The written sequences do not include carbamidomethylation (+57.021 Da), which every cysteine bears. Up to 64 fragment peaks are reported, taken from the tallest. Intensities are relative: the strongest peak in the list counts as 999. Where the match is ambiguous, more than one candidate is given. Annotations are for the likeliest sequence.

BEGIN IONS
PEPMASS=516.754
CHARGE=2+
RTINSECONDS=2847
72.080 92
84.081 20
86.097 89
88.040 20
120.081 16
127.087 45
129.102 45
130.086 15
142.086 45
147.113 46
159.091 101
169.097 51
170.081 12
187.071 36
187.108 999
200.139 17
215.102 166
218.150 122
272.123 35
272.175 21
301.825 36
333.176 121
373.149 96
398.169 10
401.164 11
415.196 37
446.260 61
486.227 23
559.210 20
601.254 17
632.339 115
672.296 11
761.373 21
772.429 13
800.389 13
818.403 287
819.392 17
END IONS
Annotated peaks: 147.113: y1 +K | 218.150: y2 +A | 333.176: y3 +D | 446.260: y4 +I | 632.339: y5 +W | 818.403: y7 +GE | 215.102: b2 +DV | 272.123: b3 +G | 401.164: b4 +E | 129.102: y1-H2O | 130.086: y1-NH3 | 200.139: y2-H2O | 800.389: y7-H2O | 88.040: a1 | 187.108: a2 | 187.071: int. GE | 373.149: int. GEW | 415.196: int. WID | 72.080: imm V | 84.081: imm K-NH3 | 86.097: imm L/I | 159.091: imm W
Candidate sequences:
- DVGEWIDAK 99%
Mods: none; Formula: C46H69N11O16; Theoretical neutral mass: 1031.4924 Da; Share of listed intensity explained: 88%; Bonds covered: 7 of 8; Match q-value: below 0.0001; Source protein: RNA helicase (SMACR_04342, A0A8S9A3V3); Residues: 1553-1561; Taxon: Sordaria macrospora; Order not shown by the fragments: D1-V2

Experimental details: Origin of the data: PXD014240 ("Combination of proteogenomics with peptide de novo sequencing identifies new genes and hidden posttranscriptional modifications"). The sample was prepared from Sordaria macrospora. Recorded for this sample: strain: R19027 (wild type); genotype: wild type; genome: PRJNA391581; material: mycelium; time: 7 days; medium: BMM liquid medium; method: trypsin digestion, pH 8. The proteins underwent trypsin digestion.